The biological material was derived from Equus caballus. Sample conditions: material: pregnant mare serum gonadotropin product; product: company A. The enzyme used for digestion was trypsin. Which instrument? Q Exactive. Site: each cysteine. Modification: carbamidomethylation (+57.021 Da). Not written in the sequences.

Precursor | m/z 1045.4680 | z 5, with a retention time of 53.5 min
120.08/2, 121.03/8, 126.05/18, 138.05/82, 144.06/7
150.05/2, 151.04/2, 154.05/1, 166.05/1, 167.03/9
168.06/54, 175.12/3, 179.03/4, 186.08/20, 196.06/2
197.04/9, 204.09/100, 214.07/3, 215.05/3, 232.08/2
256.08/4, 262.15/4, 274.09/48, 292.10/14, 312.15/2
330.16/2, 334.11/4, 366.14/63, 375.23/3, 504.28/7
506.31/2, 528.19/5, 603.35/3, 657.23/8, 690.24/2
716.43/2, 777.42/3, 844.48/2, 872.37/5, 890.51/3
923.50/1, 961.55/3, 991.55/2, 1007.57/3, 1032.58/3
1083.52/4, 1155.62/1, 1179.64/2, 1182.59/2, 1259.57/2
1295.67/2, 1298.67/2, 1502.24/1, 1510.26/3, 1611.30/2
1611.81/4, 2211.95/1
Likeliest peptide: unidentified